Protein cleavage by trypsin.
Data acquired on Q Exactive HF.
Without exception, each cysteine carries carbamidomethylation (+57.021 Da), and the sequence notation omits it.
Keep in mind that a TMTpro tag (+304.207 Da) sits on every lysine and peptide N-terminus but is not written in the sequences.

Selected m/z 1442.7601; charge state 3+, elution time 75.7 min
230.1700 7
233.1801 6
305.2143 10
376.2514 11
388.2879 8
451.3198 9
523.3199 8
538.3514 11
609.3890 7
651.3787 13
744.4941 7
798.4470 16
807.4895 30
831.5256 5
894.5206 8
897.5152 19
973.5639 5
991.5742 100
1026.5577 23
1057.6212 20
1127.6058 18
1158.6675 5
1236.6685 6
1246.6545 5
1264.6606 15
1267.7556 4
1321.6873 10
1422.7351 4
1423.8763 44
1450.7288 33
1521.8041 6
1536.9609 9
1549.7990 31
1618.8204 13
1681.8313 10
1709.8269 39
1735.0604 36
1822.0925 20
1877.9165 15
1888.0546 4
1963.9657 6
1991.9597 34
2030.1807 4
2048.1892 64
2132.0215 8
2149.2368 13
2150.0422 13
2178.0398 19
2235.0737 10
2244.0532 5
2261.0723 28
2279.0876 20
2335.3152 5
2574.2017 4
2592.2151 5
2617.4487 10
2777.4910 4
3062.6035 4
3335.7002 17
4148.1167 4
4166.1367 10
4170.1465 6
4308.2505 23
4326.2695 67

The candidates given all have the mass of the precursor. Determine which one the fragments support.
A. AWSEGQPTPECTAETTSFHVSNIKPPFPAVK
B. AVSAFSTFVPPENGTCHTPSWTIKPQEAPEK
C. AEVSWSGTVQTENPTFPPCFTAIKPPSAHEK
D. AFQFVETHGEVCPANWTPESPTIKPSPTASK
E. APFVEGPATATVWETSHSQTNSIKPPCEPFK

D

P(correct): 0.99
Ion assignments: intact tag 305.2143 | b(1) 376.2514 | y(1) 451.3198 | b(2) 523.3199 | y(2) 538.3514 | y(3) 609.3890 | b(3) 651.3787 | int. PTIK 744.4941 | b(4) 798.4470 | y(5) 807.4895 | y(6) 894.5206 | b(5) 897.5152 | y(7)-H2O 973.5639 | y(7) 991.5742 | b(6) 1026.5577 | b(7) 1127.6058 | a(8) 1236.6685 | b(8)-H2O 1246.6545 | b(8) 1264.6606 | b(9) 1321.6873 | a(10) 1422.7351 | y(8) 1423.8763 | b(10) 1450.7288 | a(11) 1521.8041 | y(9) 1536.9609 | b(11) 1549.7990 | a(12) 1681.8313 | b(12) 1709.8269 | y(11) 1735.0604 | y(12) 1822.0925 | b(14) 1877.9165 | a(15) 1963.9657 | b(15) 1991.9597 | y(14)-H2O 2030.1807 | y(14) 2048.1892 | y(15) 2149.2368 | a(16) 2150.0422 | b(16) 2178.0398 | b(17)-H2O 2261.0723 | b(17) 2279.0876 | y(16) 2335.3152 | b(20)-H2O 2574.2017 | b(20) 2592.2151 | y(19) 2617.4487 | y(20) 2777.4910 | y(23) 3062.6035 | b(24) 3335.7002 | precursor 4326.2695